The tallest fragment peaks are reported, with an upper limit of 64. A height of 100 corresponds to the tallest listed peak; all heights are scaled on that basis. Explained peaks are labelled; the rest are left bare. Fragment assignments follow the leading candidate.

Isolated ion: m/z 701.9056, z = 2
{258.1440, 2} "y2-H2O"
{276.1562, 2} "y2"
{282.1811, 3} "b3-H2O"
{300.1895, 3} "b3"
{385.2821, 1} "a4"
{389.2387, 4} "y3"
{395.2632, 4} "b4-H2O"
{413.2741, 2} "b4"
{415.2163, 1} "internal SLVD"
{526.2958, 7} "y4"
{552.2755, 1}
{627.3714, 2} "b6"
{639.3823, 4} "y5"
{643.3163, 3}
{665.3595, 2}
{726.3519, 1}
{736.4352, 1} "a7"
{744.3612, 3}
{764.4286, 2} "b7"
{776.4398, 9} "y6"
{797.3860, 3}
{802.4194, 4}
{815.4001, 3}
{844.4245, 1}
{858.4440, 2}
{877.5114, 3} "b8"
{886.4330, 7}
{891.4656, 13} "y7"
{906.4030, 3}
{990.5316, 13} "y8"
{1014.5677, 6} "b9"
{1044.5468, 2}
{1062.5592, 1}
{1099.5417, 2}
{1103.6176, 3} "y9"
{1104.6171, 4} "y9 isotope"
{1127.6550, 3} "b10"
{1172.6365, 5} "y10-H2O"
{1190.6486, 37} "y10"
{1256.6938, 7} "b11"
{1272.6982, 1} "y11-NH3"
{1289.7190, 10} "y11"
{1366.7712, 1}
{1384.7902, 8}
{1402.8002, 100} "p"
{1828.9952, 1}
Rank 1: LVSLVDHLHLEK
Certainty: 99%
Modified residues: none; Formula: C64H107N17O18; Theoretical neutral mass: 1401.7980 Da; Error: -1.0 ppm; Intensity explained: 84%; Organism: Mus musculus; Residues whose order the peaks leave open: none

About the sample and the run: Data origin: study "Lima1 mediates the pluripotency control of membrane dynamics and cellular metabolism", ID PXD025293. The sample derives from Mus musculus. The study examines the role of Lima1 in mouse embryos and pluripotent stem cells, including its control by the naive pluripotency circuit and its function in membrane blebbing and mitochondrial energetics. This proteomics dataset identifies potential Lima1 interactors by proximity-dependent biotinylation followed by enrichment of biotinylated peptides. Sample details: treatment: proximity-dependent biotinylation of Lima1 interactors; extract: anti-biotin antibody enrichment of biotinylated peptides. The protease here was trypsin. Acquired on timsTOF Pro. The peak lists were processed by MaxQuant, which moves fragments of known charge to their 1+ m/z.